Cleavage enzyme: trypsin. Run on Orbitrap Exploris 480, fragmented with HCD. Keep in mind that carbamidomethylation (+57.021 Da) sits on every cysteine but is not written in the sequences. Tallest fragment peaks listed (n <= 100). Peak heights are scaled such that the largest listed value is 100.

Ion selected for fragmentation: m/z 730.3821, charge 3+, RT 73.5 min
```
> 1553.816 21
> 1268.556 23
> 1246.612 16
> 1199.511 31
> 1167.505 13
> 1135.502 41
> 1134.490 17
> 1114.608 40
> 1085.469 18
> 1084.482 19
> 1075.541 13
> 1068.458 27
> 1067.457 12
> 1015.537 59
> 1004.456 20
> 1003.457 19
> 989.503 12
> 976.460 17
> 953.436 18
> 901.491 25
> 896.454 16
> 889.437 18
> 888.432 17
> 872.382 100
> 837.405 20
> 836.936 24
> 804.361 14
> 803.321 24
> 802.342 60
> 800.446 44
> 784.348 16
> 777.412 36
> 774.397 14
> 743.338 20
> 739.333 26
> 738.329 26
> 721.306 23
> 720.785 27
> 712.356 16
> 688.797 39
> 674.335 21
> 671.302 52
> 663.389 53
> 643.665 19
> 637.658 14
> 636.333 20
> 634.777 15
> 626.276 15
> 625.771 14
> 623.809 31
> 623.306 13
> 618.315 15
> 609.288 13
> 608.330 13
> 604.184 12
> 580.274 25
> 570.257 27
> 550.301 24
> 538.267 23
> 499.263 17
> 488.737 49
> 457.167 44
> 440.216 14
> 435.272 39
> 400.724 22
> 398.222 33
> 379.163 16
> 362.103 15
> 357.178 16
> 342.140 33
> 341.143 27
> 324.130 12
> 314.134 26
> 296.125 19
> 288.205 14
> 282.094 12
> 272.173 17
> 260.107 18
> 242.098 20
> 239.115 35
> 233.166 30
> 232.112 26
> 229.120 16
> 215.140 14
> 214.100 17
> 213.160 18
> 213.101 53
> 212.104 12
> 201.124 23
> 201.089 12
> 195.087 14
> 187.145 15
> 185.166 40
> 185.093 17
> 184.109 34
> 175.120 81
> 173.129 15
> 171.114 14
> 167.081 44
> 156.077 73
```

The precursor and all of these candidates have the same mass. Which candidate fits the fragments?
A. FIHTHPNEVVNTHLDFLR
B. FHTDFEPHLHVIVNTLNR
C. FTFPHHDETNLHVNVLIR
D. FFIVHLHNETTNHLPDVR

Option A. Matched b and y ions stand at 20 for A, 1 for B, 2 for C and 1 for D.

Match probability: 99%
Annotated peaks:
175.120: y1
288.205: y2
435.272: y3
550.301: y4
663.389: y5
800.446: y6
400.724: y6++
901.491: y7
1015.537: y8
1114.608: y9
1553.816: y13
777.412: y13++
896.454: y15++
643.665: y16+++
398.222: b3
499.263: b4
636.333: b5
976.460: b8
488.737: b8++
1075.541: b9
538.267: b9++
836.936: y14-H2O++
618.315: b5-H2O
233.166: a2
608.330: a5
440.216: int. PNEV
Likely co-fragmented peptide: VIDHDYEPDTTVMTIDEGH [z=3] - y1 156.077, y2 213.101, b2 213.160, y3 342.140, y4 457.167, y5 570.257, b5 580.274, y6 671.302, b6 743.338, y7 802.342, b7 872.382